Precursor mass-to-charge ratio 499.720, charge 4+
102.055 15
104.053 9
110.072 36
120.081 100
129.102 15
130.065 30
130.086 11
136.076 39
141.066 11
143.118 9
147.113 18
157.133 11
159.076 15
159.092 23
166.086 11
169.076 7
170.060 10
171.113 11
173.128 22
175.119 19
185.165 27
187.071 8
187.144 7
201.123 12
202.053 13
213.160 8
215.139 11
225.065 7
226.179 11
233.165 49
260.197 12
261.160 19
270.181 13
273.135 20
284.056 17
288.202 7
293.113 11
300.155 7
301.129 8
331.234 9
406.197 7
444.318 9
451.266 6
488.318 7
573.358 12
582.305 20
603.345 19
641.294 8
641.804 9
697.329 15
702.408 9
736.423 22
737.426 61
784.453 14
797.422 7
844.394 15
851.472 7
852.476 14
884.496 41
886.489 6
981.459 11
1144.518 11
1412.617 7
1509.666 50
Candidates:
1) NWGEPMHYHFDMYIR	99%
Modified residues: none
Molecular formula: C92H122N24O23S2
Theoretical neutral mass: 1994.8556 Da
Matched intensity: 39%
Bonds covered: 12 of 14
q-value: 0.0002
Protein: NADH dehydrogenase [ubiquinone] 1 beta subcomplex subunit 8, mitochondrial (ndufb8, Q6P5L5)
Position in protein: 102-116
Neutral mass: 1994.851 Da
Peak labels:
102.055 15 E immonium
104.053 9 M immonium
110.072 36 H immonium
120.081 100 F immonium
129.102 15 unassigned
130.065 30 unassigned
130.086 11 unassigned
136.076 39 Y immonium
141.066 11 unassigned
143.118 9 unassigned
147.113 18 unassigned
157.133 11 unassigned
159.076 15 unassigned
159.092 23 W immonium
166.086 11 unassigned
169.076 7 unassigned
170.060 10 unassigned
171.113 11 unassigned
173.128 22 unassigned
175.119 19 y1
185.165 27 unassigned
187.071 8 unassigned
187.144 7 unassigned
201.123 12 unassigned
202.053 13 unassigned
213.160 8 unassigned
215.139 11 unassigned
225.065 7 unassigned
226.179 11 unassigned
233.165 49 unassigned
260.197 12 unassigned
261.160 19 unassigned
270.181 13 unassigned
273.135 20 a2
284.056 17 unassigned
288.202 7 y2
293.113 11 unassigned
300.155 7 unassigned
301.129 8 b2
331.234 9 unassigned
406.197 7 unassigned
444.318 9 unassigned
451.266 6 y3
488.318 7 unassigned
573.358 12 unassigned
582.305 20 y4
603.345 19 unassigned
641.294 8 y9^2
641.804 9 unassigned
697.329 15 y5
702.408 9 unassigned
736.423 22 unassigned
737.426 61 unassigned
784.453 14 unassigned
797.422 7 unassigned
844.394 15 y6
851.472 7 unassigned
852.476 14 unassigned
884.496 41 unassigned
886.489 6 unassigned
981.459 11 y7
1144.518 11 y8
1412.617 7 y10
1509.666 50 y11

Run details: The origin of the sample is Danio rerio. Sample details: material: larval heads. Digested with trypsin. Mass spectrometer: Q Exactive. Fragments with a clear isotope pattern were recalculated as singly charged ions.